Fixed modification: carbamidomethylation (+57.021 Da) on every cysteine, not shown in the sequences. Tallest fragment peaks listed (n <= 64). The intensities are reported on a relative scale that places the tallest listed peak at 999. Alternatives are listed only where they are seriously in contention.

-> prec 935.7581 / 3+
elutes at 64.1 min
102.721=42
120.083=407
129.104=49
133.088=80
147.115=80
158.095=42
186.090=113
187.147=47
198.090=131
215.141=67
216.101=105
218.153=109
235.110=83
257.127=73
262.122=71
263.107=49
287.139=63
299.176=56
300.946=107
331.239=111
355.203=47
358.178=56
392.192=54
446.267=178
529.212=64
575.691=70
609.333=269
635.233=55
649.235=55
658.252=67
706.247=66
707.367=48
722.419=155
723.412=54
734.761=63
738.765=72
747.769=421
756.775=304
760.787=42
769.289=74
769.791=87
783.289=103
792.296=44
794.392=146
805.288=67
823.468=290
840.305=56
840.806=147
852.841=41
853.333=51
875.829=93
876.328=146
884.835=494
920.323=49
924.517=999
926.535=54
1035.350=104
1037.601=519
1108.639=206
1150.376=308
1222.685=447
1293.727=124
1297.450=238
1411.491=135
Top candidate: DFEHEM[Oxidation]DDDFNTANAITTLYDLAK
Probability correct: 99%
Error: +14.3 ppm
Matched intensity: 87%
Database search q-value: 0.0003
Protein: Cysteine--tRNA ligase (cysS, A0A1D2LV38)
Protein positions: 354-377
Species: Brochothrix thermosphacta
Neutral mass: 2804.252 Da
Peaks accounted for:
  924.517 y8
  1037.601 y9
  884.835 b15^2+
  1222.685 y11
  747.769 b12-H2O^2+
  120.083 immonium F
  1150.376 b9
  756.775 b12^2+
  823.468 y7
  609.333 y5
  1297.450 b10
  1108.639 y10
  446.267 y4
  722.419 y6
  840.806 b14-NH3^2+
  876.328 b15-NH3^2+
  1411.491 b11
  198.090 NT-H2O internal
  1293.727 y12
  186.090 AN internal
  331.239 y3
  218.153 y2
  216.101 NT internal
  1035.350 b8
  783.289 b13-H2O^2+
  875.829 b15-H2O^2+
  235.110 a2
  147.115 y1
  257.127 ANA internal
  262.122 FN internal
  575.691 b9^2+
  658.252 b5
  805.288 b6
  215.141 IT internal
  706.247 b11^2+
  529.212 b4
  287.139 NTA internal
  358.178 TANA internal
  299.176 NAI internal
  840.305 b14-H2O^2+
  263.107 b2
  129.104 y1-H2O
  920.323 b7
  187.147 IT-CO internal
  792.296 b13^2+
  158.095 AN-CO internal

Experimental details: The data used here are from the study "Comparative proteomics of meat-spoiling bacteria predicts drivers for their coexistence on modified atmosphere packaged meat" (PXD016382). Sample details: material: bacterial cells; medium: meat simulation medium; time: exponential growth phase. Digestion of the proteins employed trypsin. Fragmentation: HCD; instrument: Q Exactive HF-X.